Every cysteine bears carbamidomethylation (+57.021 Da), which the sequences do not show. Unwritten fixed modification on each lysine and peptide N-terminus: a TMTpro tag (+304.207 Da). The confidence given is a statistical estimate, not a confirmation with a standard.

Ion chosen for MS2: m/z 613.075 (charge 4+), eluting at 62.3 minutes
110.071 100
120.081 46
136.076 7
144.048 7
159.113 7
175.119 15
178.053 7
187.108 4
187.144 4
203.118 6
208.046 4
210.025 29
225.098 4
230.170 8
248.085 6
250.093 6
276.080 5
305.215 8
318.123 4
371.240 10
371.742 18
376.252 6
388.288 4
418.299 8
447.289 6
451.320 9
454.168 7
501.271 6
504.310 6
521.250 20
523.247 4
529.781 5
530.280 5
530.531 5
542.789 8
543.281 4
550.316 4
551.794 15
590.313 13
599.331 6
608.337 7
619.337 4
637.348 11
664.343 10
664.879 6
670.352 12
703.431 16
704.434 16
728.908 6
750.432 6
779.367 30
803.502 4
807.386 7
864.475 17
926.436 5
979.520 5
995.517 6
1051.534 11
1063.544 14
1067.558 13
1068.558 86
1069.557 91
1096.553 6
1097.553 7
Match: SASSLNHTILAGVHSNDHSVV (98%)
Cleavages seen: 10 of 20 | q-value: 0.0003 | Observed mass: 2448.271 Da | Residues whose order the peaks leave open: S1-S3, A11-G12, V13-D17, H18-V21
Fragment matches:
Imm-H	110.071
b6	864.475
b8++	551.794
b17+++	670.352
b4	637.348
b8-H2O++	542.789
whole tag	305.215
internal-HSND	454.168
b9++	608.337
b10++	664.879
b5	750.432
b9-H2O++	599.331
b12++	728.908
b7++	501.271
b4-H2O	619.337
b8-NH3++	543.281
b3	550.316

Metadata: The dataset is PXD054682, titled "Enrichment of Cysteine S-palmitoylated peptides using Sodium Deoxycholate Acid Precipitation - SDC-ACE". Species in the dataset: Acyrthosiphon pisum and Mus musculus. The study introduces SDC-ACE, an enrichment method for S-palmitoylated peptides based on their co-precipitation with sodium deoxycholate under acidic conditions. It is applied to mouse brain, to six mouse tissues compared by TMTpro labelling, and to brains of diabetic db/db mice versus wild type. The digesting enzyme was trypsin. Peptides were fragmented with HCD.